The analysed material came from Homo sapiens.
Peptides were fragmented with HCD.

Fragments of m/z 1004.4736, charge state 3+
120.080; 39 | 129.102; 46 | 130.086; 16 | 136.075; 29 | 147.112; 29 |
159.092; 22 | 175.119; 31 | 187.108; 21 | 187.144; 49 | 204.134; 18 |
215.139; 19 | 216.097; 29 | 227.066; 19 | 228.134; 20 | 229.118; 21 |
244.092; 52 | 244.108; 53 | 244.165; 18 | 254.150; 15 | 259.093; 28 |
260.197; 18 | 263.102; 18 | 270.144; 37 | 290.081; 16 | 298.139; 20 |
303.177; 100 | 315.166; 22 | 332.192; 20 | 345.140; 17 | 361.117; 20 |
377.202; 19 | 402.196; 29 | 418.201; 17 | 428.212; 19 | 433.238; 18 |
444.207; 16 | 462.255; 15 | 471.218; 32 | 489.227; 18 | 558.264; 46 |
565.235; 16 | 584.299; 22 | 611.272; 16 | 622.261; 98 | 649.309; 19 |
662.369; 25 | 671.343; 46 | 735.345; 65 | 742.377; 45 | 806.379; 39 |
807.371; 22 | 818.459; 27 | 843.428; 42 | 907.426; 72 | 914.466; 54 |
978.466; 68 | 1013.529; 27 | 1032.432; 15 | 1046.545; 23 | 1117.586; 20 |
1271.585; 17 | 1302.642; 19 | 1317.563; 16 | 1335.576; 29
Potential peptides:
1) SSINSISALC(+57.02)EATGADVEEVATAIGM(+15.99)DQR | probable
Modifications: carbamidomethylation on C10 and oxidation on M26; Monoisotopic mass: 3010.3859 Da; Share of listed intensity explained: 53%; Bond coverage: 11 of 28; From protein: UDP-glucose 6-dehydrogenase (UGDH, O60701); Position in protein: 232-260; Taxon: Homo sapiens; Residues the ladder does not order: S1-N4, I6-V20
Assigned peaks:
m/z 175.119: y1
m/z 244.092: internal-GAD
m/z 270.144: b3-H2O
m/z 303.177: y2
m/z 315.166: internal-SIN
m/z 345.140: internal-TGAD
m/z 361.117: internal-C(+57.02)EA
m/z 402.196: b4
m/z 418.201: y3
m/z 471.218: b5-H2O
m/z 489.227: b5
m/z 558.264: y5-CH4SO
m/z 565.235: y4
m/z 584.299: b6-H2O
m/z 622.261: y5
m/z 671.343: b7-H2O
m/z 735.345: y6
m/z 742.377: b8-H2O
m/z 806.379: y7
m/z 843.428: y8-CH4SO
m/z 907.426: y8
m/z 914.466: y9-CH4SO
m/z 978.466: y9
m/z 1013.529: y10-CH4SO